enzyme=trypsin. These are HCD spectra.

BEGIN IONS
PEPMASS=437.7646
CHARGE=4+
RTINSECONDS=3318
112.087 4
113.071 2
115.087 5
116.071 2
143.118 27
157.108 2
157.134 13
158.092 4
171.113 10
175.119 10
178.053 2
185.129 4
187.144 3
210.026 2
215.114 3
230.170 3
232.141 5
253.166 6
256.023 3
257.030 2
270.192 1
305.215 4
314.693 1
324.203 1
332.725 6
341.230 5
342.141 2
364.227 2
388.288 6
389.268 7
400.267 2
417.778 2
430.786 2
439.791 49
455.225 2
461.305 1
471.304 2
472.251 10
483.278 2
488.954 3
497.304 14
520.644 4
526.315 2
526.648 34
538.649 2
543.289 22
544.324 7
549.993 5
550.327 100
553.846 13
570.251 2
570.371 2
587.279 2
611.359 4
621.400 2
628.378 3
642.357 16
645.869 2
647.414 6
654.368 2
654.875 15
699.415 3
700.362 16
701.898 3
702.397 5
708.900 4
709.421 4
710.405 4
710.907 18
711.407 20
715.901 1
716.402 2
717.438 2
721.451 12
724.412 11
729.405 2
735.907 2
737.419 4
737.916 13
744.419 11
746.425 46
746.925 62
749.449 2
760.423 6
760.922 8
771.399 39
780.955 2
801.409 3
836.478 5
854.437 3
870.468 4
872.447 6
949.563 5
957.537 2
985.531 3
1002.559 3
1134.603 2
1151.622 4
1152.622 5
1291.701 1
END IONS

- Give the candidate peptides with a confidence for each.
  #1 VALRSDLDTLK(tmtpro)GR	0.99

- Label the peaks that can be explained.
  112.09 → imm. R-NH3
143.12 → a2
157.11 → y1-H2O
157.13 → internal AL-CO
158.09 → y1-NH3
171.11 → b2
175.12 → y1
185.13 → internal AL
215.11 → y2-NH3
232.14 → y2
270.19 → internal LR
305.22 → whole tag
332.73 → y3++
341.23 → internal ALR
389.27 → y4++
430.79 → y5-H2O++
439.79 → y5++
472.25 → internal LRSD
488.95 → y10+++
497.30 → y6++
526.65 → y11+++
550.33 → y12+++
553.85 → y7++
611.36 → y8++
642.36 → b6
645.87 → y9-H2O++
647.41 → y3-NH3
654.88 → y9++
724.41 → y10-NH3++
780.96 → y11-NH3++
870.47 → b8

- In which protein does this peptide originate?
  Triokinase/FMN cyclase (Tkfc, Q8VC30, Mus musculus), residues 36 to 48.

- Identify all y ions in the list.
  y1, y2, y3, y4, y5, y6, y7, y8, y9, y10, y11 and y12.

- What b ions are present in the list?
  b2, b6 and b8.

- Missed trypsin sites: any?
  Yes, 2; the enzyme did not cut after R4 and K11.